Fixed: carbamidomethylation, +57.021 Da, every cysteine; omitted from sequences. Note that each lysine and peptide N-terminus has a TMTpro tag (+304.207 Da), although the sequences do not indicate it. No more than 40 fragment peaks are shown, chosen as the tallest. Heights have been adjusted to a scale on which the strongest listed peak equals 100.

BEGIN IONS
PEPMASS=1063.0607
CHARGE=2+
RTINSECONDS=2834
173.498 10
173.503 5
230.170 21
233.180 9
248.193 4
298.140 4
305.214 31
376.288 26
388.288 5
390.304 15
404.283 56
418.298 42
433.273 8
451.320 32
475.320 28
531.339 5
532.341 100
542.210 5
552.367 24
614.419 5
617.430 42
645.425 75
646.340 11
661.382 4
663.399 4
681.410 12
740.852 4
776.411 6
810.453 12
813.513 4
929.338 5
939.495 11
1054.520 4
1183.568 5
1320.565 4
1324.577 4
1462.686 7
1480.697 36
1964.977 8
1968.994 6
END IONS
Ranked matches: {"VAGIPAEEDEEETK": "99%"}
Formula: C79[13C]14H151N17[15N]4O34
Calculated monoisotopic mass: 2124.1083 Da
Intensity explained: 75%
Cleavages seen: 12 of 13
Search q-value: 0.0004
Measured neutral mass: 2124.107 Da
Peaks accounted for:
298.140  internal PAE
305.214  intact tag
376.288  a1
404.283  b1
451.320  y1
475.320  b2
532.341  b3
542.210  internal PAEED
552.367  y2
617.430  a4
645.425  b4
663.399  y3-18
681.410  y3
740.852  y10^2+
810.453  y4
813.513  b6
939.495  y5
1054.520  y6
1183.568  y7
1462.686  y10-18
1480.697  y10

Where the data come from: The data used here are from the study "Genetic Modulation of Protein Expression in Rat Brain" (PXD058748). The sample is from Rattus norvegicus. Experimental condition: material: whole brain. Digest: trypsin. Note that the data were acquired on Orbitrap Fusion with HCD fragmentation.